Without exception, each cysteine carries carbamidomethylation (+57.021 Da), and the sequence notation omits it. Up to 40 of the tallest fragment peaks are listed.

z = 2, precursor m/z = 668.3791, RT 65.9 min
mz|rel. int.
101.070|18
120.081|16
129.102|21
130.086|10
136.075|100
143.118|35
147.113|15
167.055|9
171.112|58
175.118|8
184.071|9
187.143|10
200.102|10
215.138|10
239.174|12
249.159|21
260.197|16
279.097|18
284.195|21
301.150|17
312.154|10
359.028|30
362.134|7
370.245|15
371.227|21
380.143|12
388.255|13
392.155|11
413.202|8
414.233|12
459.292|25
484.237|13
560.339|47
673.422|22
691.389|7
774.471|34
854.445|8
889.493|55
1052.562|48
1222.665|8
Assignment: IGLYDTITAQLK (confidence 0.99)
Mods: none; Chemical formula: C61H102N14O19; Precursor mass error: -0.7 ppm; Bond coverage: 11 of 11; Source protein: Alcohol dehydrogenase iron-type/glycerol dehydrogenase GldA domain-containing protein (HMPREF9195_02382, A0AA87TDX6); Protein positions: 45-56; Neutral mass: 1334.744 Da; Residues whose order the peaks leave open: none
Labelled peaks:
  101.07 Imm-Q
  129.10 y1-H2O
  130.09 y1-NH3
  136.08 Imm-Y
  143.12 a2
  147.11 y1
  171.11 b2
  187.14 TI-CO internal
  200.10 AQ internal
  215.14 TI internal
  260.20 y2
  279.10 YD internal
  284.20 b3
  301.15 TAQ internal
  362.13 YDT-H2O internal
  370.25 y3-H2O
  371.23 y3-NH3
  380.14 YDT internal
  388.26 y3
  414.23 ITAQ internal
  459.29 y4
  560.34 y5
  673.42 y6
  774.47 y7
  889.49 y8
  1052.56 y9
  1222.67 y11

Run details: The sample: material: cell pellet. Digestion protease: trypsin. Instrument of acquisition: Q Exactive.